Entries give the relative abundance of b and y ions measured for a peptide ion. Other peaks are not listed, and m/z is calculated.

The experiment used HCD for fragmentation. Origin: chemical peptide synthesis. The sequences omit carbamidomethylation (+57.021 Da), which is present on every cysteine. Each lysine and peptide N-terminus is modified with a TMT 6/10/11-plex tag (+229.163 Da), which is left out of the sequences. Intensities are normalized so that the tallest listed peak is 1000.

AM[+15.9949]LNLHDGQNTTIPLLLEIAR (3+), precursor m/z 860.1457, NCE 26
```
520.773 ... 286 = b7^2
613.313 ... 286 = b9^2
670.335 ... 286 = b10^2
720.859 ... 143 = b11^2
771.383 ... 143 = b12^2
788.454 ... 143 = b5
827.925 ... 428 = b13^2
924.588 ... 1000 = y8
1138.719 ... 143 = y10
```

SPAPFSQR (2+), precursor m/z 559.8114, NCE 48
```
175.119 ... 590 = y1
303.178 ... 90 = y2
317.202 ... 590 = b1
390.210 ... 70 = y3
414.255 ... 60 = b2
485.292 ... 1000 = b3
537.278 ... 70 = y4
634.331 ... 100 = y5
705.368 ... 30 = y6
729.413 ... 30 = b5
802.421 ... 70 = y7
```

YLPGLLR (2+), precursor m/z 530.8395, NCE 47
```
175.119 ... 1000 = y1
278.184 ... 10 = y5^2
288.203 ... 80 = y2
393.234 ... 740 = b1
401.287 ... 20 = y3
458.309 ... 30 = y4
506.318 ... 470 = b2
555.361 ... 180 = y5
603.370 ... 30 = b3
660.392 ... 330 = b4
668.445 ... 50 = y6
773.476 ... 50 = b5
```

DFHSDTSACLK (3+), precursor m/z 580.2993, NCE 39
```
315.166 ... 430 = b3^2
325.199 ... 40 = y3^2
345.197 ... 460 = b1
358.682 ... 230 = b4^2
376.276 ... 1000 = y1
416.195 ... 730 = b5^2
466.719 ... 140 = b6^2
489.360 ... 640 = y2
510.235 ... 90 = b7^2
545.754 ... 30 = b8^2
629.324 ... 280 = b3
649.390 ... 550 = y3
716.357 ... 70 = b4
720.428 ... 340 = y4
807.460 ... 200 = y5
831.383 ... 130 = b5
908.507 ... 50 = y6
1023.534 ... 40 = y7
```

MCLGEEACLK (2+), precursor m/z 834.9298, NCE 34
```
361.211 ... 730 = b1
376.276 ... 1000 = y1
489.360 ... 390 = y2
521.241 ... 810 = b2
634.325 ... 390 = b3
649.390 ... 440 = y3
691.347 ... 230 = b4
720.428 ... 620 = y4
820.389 ... 560 = b5
849.470 ... 310 = y5
949.432 ... 560 = b6
978.513 ... 170 = y6
1020.469 ... 350 = b7
1035.534 ... 620 = y7
1148.618 ... 230 = y8
1180.500 ... 290 = b8
1293.584 ... 160 = b9
1308.649 ... 300 = y9
```

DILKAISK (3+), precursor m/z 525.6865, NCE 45
```
345.197 ... 1000 = b1
376.276 ... 340 = y1
458.281 ... 540 = b2
463.308 ... 500 = y2
464.815 ... 230 = b4^2
500.334 ... 230 = b5^2
502.847 ... 90 = y5^2
556.876 ... 90 = b6^2
559.389 ... 110 = y6^2
571.365 ... 370 = b3
576.392 ... 260 = y3
600.392 ... 40 = b7^2
615.931 ... 160 = y7^2
647.429 ... 440 = y4
928.623 ... 70 = b4
999.660 ... 30 = b5
1004.687 ... 30 = y5
```

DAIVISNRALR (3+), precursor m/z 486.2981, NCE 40
```
175.119 ... 590 = y1
258.174 ... 20 = y4^2
288.203 ... 50 = y2
315.196 ... 30 = y5^2
345.197 ... 310 = b1
358.712 ... 40 = y6^2
359.240 ... 110 = y3
415.254 ... 50 = y7^2
416.234 ... 780 = b2
464.788 ... 60 = y8^2
521.330 ... 40 = y9^2
529.318 ... 1000 = b3
549.827 ... 120 = b8^2
556.849 ... 200 = y10^2
585.346 ... 60 = b9^2
628.387 ... 600 = b4
629.384 ... 260 = y5
641.888 ... 50 = b10^2
716.416 ... 50 = y6
741.471 ... 50 = b5
829.500 ... 50 = y7
928.569 ... 20 = y8
1098.647 ... 20 = b8
```

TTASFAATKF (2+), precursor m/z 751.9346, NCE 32
```
331.218 ... 660 = b1
432.266 ... 470 = b2
503.303 ... 550 = b3
523.344 ... 420 = y2
590.335 ... 540 = b4
624.392 ... 510 = y3
669.395 ... 1000 = b9^2
695.429 ... 510 = y4
737.403 ... 450 = b5
766.466 ... 490 = y5
808.440 ... 470 = b6
879.477 ... 360 = b7
913.534 ... 260 = y6
980.525 ... 210 = b8
1000.567 ... 380 = y7
1071.604 ... 260 = y8
1172.651 ... 380 = y9
```

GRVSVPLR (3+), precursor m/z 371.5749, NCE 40
```
175.119 ... 1000 = y1
193.132 ... 90 = y3^2
222.150 ... 270 = b2^2
271.684 ... 50 = b3^2
287.192 ... 100 = b1
288.203 ... 150 = y2
315.200 ... 450 = b4^2
364.734 ... 190 = b5^2
385.256 ... 580 = y3
413.261 ... 60 = b6^2
413.767 ... 30 = y7^2
443.293 ... 30 = b2
484.324 ... 80 = y4
571.356 ... 280 = y5
629.393 ... 60 = b4
670.425 ... 130 = y6
728.462 ... 30 = b5
```

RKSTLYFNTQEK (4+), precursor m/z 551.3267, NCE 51
```
248.515 ... 10 = b2^3
311.208 ... 100 = b4^3
348.903 ... 70 = b5^3
372.268 ... 30 = b2^2
376.276 ... 1000 = y1
386.271 ... 120 = b1
403.257 ... 60 = b6^3
415.784 ... 60 = b3^2
466.308 ... 420 = b4^2
505.318 ... 750 = y2
522.850 ... 390 = b5^2
604.382 ... 220 = b6^2
633.377 ... 130 = y3
677.916 ... 30 = b7^2
734.425 ... 50 = y4
734.937 ... 40 = b8^2
931.609 ... 20 = b4
1044.693 ... 50 = b5
```

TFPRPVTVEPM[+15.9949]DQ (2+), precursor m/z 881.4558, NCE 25
```
147.076 ... 40 = y1
262.103 ... 70 = y2
331.218 ... 100 = b1
409.139 ... 30 = y3
478.286 ... 110 = b2
506.192 ... 610 = y4
514.808 ... 10 = b7^2
564.342 ... 30 = b8^2
628.864 ... 370 = b9^2
635.234 ... 30 = y5
677.390 ... 70 = b10^2
731.440 ... 40 = b4
750.908 ... 150 = b11^2
808.421 ... 1000 = b12^2
927.561 ... 30 = b6
1028.609 ... 20 = b7
1031.471 ... 10 = y9
1127.677 ... 60 = b8
1256.720 ... 330 = b9
1284.625 ... 30 = y11
1431.694 ... 20 = y12
1500.808 ... 10 = b11
```

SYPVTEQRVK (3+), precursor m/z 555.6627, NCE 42
```
316.226 ... 50 = y3^2
317.202 ... 360 = b1
376.276 ... 700 = y1
380.256 ... 670 = y4^2
475.344 ... 380 = y2
480.266 ... 1000 = b2
544.835 ... 50 = y7^2
593.361 ... 400 = y8^2
595.822 ... 80 = b8^2
674.893 ... 150 = y9^2
676.387 ... 260 = b4
777.434 ... 130 = b5
906.477 ... 130 = b6
989.594 ... 60 = y6
1088.662 ... 70 = y7
1185.715 ... 130 = y8
```